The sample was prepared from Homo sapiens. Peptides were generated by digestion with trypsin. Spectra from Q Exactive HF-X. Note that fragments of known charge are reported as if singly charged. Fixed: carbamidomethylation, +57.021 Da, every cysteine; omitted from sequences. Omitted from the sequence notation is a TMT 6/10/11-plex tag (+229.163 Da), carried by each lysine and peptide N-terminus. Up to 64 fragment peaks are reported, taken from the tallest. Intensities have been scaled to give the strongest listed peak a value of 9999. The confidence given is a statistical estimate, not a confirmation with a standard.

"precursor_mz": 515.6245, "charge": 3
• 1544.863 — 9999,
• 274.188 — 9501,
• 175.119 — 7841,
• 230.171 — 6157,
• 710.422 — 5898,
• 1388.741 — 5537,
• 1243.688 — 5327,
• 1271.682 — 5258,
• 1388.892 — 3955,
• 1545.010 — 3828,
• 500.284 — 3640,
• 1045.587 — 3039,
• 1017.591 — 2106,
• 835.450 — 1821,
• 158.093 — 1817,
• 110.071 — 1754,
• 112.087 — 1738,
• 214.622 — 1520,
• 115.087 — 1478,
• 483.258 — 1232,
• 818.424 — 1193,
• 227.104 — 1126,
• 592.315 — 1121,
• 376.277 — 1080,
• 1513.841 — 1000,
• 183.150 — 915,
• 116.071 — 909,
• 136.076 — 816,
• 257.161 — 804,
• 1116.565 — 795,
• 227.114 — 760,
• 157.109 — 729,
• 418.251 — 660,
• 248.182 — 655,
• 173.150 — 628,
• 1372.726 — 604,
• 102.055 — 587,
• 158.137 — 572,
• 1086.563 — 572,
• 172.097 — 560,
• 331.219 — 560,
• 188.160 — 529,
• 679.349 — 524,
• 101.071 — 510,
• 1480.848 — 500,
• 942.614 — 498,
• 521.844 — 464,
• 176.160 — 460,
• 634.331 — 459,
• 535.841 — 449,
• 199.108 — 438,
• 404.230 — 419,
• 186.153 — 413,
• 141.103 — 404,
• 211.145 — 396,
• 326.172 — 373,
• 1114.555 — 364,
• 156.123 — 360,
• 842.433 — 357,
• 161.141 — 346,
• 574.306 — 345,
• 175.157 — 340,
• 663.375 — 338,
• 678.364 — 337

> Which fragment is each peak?
175.119	y1
274.188	y2
500.284	y4
710.422	y6
331.219	b1
418.251	b2
592.315	b4
679.349	b5
835.450	b6
1045.587	b8
1271.682	b10
157.109	y1-18
158.093	y1-17
257.161	y2-17
483.258	y4-17
574.306	b4-18
818.424	b6-17
1017.591	a8
1243.688	a10
1544.863	precursor
183.150	int PL-28
199.108	int PE-28
211.145	int PL
227.104	int PE
326.172	int PEV
102.055	imm. E
112.087	imm. R-17
230.171	intact tag

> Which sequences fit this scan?
1. TSSSSRPLPEVR (prob. 99%)

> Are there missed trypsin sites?
No.